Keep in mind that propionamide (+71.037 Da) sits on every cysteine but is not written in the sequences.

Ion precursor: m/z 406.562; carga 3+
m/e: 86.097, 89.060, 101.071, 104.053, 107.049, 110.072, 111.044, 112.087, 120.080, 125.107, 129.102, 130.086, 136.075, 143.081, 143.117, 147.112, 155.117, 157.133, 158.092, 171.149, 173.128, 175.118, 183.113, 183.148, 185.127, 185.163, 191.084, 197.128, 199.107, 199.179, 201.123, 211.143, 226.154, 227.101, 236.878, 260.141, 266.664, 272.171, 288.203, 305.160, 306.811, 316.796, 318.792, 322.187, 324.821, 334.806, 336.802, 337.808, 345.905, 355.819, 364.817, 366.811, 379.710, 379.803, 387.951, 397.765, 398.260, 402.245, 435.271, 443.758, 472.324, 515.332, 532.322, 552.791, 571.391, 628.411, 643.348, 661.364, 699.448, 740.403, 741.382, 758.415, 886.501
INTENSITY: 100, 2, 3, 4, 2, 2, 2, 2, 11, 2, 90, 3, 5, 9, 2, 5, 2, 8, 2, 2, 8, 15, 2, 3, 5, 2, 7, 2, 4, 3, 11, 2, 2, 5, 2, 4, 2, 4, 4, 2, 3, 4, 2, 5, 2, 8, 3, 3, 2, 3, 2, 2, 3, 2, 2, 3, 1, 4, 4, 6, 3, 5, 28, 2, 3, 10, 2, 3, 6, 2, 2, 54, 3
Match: LSMKPEPLFR, probability 0.99
PTMs: none; Bonds covered: 9 of 9; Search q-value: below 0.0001; Species: Homo sapiens; Measured neutral mass: 1216.664 Da
Labelled peaks: 86.097: L/I immonium, 758.415: y(6), 532.322: y(4), 175.118: y(1), 201.123: b(2), 120.080: F immonium, 173.128: a(2), 443.758: y(7)++, 227.101: PE internal, 322.187: y(2), 199.107: PE-CO internal, 260.141: MK internal, 435.271: y(3), 104.053: M immonium, 379.710: y(6)++, 183.148: PL-CO internal, 661.364: y(5), 158.092: y(1)-NH3, 266.664: y(4)++, 305.160: y(2)-NH3, 226.154: KP internal, 211.143: PL internal, 112.087: R-NH3 immonium, 643.348: y(5)-H2O, 552.791: y(9)++, 183.113: b(2)-H2O, 740.403: y(6)-H2O

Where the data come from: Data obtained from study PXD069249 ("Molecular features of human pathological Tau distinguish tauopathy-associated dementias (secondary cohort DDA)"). The sample material stems from Homo sapiens. Experimental condition: material: brain tissue, Brodmann area 39; extract: sarkosyl-insoluble fraction; clinical group: corticobasal degeneration. Proteins were cut into peptides with trypsin. Setup: Q Exactive HF, HCD.